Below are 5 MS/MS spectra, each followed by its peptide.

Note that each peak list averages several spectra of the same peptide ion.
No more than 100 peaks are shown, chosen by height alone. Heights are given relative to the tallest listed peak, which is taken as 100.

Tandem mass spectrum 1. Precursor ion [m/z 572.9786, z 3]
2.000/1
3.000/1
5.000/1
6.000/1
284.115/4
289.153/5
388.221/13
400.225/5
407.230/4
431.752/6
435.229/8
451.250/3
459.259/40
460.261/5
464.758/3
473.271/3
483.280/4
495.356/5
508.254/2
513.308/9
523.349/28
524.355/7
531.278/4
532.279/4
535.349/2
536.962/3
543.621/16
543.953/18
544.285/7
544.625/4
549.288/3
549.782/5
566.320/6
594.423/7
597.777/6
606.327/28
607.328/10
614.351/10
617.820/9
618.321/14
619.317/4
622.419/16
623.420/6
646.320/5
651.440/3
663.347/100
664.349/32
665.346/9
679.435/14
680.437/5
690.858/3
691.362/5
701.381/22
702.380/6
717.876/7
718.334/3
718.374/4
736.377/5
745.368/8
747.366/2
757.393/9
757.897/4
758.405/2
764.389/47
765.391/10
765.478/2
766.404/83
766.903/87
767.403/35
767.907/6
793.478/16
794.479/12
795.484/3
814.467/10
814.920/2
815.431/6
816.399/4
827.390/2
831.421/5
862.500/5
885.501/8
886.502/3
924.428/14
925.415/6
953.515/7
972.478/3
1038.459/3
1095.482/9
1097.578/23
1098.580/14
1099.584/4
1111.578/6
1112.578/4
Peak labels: 289.15 = y2, 388.22 = y3, 459.26 = y4, 460.26 = y4 13C, 495.36 = a5, 523.35 = b5, 524.36 = b5 13C, 566.32 = PVVVGN internal, 594.42 = a6, 597.78 = y11 2+, 606.33 = y5, 607.33 = y5 13C, 622.42 = b6, 623.42 = b6 13C, 646.32 = y6-NH3, 651.44 = a7, 663.35 = y6, 664.35 = y6 13C, 665.35 = y6 13C2, 679.44 = b7, 680.44 = b7 13C, 736.38 = y14-H2O 2+, 745.37 = y14 2+, 747.37 = y7-NH3, 764.39 = y7, 765.39 = y7 13C, 765.48 = a8, 793.48 = b8, 794.48 = b8 13C, 795.48 = b8 13C2, 924.43 = y8, 953.52 = b9, 1038.46 = y9, 1095.48 = y10, 1111.58 = b11, 1112.58 = b11 13C
Top candidate: KVPVVVGNC(+57.02)TGFAVNR, near certain
Residues the ladder does not order: K1-V2, P3-V5, N15-R16

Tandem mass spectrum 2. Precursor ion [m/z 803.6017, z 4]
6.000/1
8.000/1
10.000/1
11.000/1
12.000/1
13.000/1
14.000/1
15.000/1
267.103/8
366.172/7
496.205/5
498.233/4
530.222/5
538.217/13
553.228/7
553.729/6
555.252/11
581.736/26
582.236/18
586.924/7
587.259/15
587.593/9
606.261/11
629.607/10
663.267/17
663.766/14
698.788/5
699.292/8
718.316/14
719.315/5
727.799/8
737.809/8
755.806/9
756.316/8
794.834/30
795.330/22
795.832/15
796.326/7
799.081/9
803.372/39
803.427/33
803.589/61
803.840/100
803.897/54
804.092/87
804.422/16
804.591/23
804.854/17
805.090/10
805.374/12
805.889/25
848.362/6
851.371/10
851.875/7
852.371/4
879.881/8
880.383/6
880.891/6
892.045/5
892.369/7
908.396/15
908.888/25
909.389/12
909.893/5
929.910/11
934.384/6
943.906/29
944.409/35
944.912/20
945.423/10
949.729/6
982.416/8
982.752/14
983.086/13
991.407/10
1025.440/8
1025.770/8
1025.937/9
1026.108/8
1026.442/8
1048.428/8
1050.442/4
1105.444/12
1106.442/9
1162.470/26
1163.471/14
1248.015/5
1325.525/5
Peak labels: 267.10 = b2, 366.17 = b3, 496.21 = y9 2+, 498.23 = y4, 530.22 = b16 3+, 538.22 = b5, 553.23 = y11 2+, 553.73 = y11 2+ 13C, 555.25 = y5, 581.74 = y12 2+, 582.24 = y12 2+ 13C, 586.92 = b18 3+, 587.26 = b18 3+ 13C, 587.59 = b18 3+ 13C2, 629.61 = b20 3+, 663.27 = y13 2+, 663.77 = y13 2+ 13C, 698.79 = y14 2+, 699.29 = y14 2+ 13C, 718.32 = y6, 719.32 = y6 13C, 737.81 = b14 2+, 755.81 = y16 2+, 756.32 = y16 2+ 13C, 794.83 = b16 2+, 795.33 = b16 2+ 13C, 795.83 = b16 2+ 13C2, 796.33 = b16 2+ 13C3, 799.08 = prec-H2O 4+, 803.59 = prec 4+, 803.84 = prec 4+ 13C, 804.09 = prec 4+ 13C2, 851.37 = b17 2+, 851.88 = b17 2+ 13C, 852.37 = b17 2+ 13C2, 879.88 = b18 2+, 880.38 = b18 2+ 13C, 880.89 = b18 2+ 13C2, 892.05 = y28 3+, 892.37 = y28 3+ 13C, 908.40 = b19 2+, 908.89 = b19 2+ 13C, 909.39 = b19 2+ 13C2, 909.89 = b19 2+ 13C3, 934.38 = y8, 943.91 = b20 2+, 944.41 = b20 2+ 13C, 944.91 = b20 2+ 13C2, 945.42 = b20 2+ 13C3, 982.42 = y31 3+, 982.75 = y31 3+ 13C, 983.09 = y31 3+ 13C2, 991.41 = y9, 1025.44 = b21 2+, 1025.94 = b21 2+ 13C, 1026.44 = b21 2+ 13C2, 1048.43 = y10, 1105.44 = y11, 1106.44 = y11 13C, 1162.47 = y12, 1163.47 = y12 13C, 1325.53 = y13
Top candidate: HEVGDERPYYGGGGGGLGGAYGGGGSEYGHEGR, near certain
Residues the ladder does not order: H1-E2, G4-D5, E6-G14, S26-E27, H30-R33

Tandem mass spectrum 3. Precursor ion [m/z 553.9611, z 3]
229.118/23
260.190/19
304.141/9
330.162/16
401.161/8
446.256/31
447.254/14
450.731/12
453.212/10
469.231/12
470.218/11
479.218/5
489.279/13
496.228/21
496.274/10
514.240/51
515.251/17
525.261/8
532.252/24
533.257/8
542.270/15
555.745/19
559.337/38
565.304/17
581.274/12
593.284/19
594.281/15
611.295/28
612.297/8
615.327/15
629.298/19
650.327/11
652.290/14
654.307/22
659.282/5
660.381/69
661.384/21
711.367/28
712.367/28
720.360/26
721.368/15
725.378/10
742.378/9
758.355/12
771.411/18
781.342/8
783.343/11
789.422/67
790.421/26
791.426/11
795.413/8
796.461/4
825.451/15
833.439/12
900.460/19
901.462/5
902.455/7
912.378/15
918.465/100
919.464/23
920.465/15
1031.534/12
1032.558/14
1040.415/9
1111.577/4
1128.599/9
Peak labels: 229.12 = b2, 260.19 = y2, 304.14 = TTT internal, 330.16 = b3, 446.26 = y4, 447.25 = y4 13C, 450.73 = y8-H2O 2+, 514.24 = b5-H2O, 515.25 = b5-H2O 13C, 532.25 = b5, 533.26 = b5 13C, 559.34 = y5, 611.30 = b6-H2O, 612.30 = b6-H2O 13C, 615.33 = y11 2+, 629.30 = b6, 660.38 = y6, 661.38 = y6 13C, 742.38 = b7, 771.41 = y7-H2O, 789.42 = y7, 790.42 = y7 13C, 791.43 = y7 13C2, 900.46 = y8-H2O, 901.46 = y8-H2O 13C, 918.47 = y8, 919.46 = y8 13C, 920.47 = y8 13C2, 1031.53 = y9, 1111.58 = y10-NH3, 1128.60 = y10
Top candidate: IDTTTPIEETIGELK, near certain
Residues the ladder does not order: I1-D2, G12-E13, L14-K15

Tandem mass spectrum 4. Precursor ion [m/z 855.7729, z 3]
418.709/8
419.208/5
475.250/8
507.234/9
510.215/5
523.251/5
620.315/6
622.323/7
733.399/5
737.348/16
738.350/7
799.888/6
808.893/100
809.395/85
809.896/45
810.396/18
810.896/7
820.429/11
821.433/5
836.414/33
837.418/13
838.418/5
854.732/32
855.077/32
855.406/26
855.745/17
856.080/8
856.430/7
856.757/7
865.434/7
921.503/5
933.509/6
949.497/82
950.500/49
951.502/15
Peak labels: 418.71 = b8 2+, 419.21 = b8 2+ 13C, 475.25 = b9 2+, 507.23 = y5, 510.22 = PPEAD internal, 523.25 = b5, 620.32 = y6, 622.32 = b6, 733.40 = y7, 737.35 = b7, 738.35 = b7 13C, 799.89 = y16-H2O 2+, 808.89 = y16 2+, 809.40 = y16 2+ 13C, 809.90 = y16 2+ 13C2, 810.40 = y16 2+ 13C3, 820.43 = y8, 821.43 = y8 13C, 836.41 = b8, 837.42 = b8 13C, 838.42 = b8 13C2, 865.43 = y17 2+, 921.50 = a9, 933.51 = y9, 949.50 = b9, 950.50 = b9 13C, 951.50 = b9 13C2
Top candidate: HSNALVDVLPPEADSSISLLGSSEK, very likely
Residues the ladder does not order: H1-L5, P10-S16, G21-K25

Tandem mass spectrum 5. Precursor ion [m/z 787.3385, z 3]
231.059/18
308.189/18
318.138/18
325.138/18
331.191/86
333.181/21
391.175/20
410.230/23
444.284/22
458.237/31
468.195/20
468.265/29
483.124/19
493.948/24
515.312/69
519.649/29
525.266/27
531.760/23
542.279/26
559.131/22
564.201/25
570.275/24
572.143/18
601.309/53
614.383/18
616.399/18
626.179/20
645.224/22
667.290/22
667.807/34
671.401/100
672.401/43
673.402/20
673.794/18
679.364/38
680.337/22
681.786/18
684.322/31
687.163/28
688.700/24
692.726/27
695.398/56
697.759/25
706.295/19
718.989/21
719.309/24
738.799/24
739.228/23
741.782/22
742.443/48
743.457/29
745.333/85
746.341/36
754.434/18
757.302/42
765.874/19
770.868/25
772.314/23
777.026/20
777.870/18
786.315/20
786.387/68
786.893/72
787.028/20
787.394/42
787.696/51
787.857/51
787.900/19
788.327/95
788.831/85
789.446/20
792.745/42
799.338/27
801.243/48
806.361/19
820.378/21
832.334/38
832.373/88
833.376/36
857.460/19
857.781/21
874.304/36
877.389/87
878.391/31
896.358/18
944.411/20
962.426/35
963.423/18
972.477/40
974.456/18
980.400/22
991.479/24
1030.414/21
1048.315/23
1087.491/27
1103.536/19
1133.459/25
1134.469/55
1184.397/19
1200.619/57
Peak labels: 325.14 = b3-H2O, 331.19 = y3, 444.28 = y4, 515.31 = y5, 542.28 = a5, 570.28 = b5, 614.38 = y6, 667.29 = b6-NH3, 671.40 = y7, 672.40 = y7 13C, 673.40 = y7 13C2, 684.32 = b6, 742.44 = y8, 743.46 = y8 13C, 772.31 = y15-H2O 2+, 799.34 = b7, 857.46 = y9, 896.36 = b8-H2O, 972.48 = y10, 1087.49 = y11
Top candidate: LDNNLNDDDDEDDDAGVALPSK, near certain
Residues the ladder does not order: L1-L5, D8-E11, P20-K22

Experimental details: The sample under study is from Zea mays. Fragmentation was carried out by CID.